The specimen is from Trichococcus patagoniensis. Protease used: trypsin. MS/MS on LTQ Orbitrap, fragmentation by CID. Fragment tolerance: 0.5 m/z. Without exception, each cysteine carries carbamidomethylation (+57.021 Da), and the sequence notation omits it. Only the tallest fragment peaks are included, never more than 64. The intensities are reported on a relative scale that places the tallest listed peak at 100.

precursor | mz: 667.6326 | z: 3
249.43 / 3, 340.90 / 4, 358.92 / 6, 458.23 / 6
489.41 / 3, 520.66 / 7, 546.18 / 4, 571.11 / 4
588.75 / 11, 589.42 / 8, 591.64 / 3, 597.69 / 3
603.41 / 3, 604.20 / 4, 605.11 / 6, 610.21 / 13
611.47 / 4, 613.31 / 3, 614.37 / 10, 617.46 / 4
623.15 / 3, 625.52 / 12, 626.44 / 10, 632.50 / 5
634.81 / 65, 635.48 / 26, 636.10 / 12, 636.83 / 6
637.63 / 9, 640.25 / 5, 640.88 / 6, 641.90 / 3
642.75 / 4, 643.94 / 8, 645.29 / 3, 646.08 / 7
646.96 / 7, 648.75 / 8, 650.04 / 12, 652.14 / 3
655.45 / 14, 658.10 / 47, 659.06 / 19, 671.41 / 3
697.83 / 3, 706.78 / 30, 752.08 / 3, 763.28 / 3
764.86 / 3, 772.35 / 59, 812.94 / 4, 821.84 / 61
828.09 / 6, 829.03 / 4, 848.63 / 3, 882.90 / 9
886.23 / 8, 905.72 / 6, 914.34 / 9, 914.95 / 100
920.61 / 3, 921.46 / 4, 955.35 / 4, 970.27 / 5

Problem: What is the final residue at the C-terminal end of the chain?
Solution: Lysine (K).

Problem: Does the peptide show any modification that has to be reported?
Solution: Yes. The peptide carries the following: oxidation on M8 and oxidation on M16.

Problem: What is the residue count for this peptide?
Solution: Residue count: 18.

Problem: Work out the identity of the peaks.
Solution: 671.41 y11^2+ | 706.78 y12^2+ | 772.35 y13^2+ | 821.84 y14^2+ | 886.23 y15^2+ | 914.95 y16^2+ | 458.23 b5 | 625.52 b12^2+ | 588.75 y10-18^2+

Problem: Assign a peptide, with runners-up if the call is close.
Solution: {"ATGEVMAM[Oxidation]GHTFEESM[Oxidation]LK": "very strong, 98%"}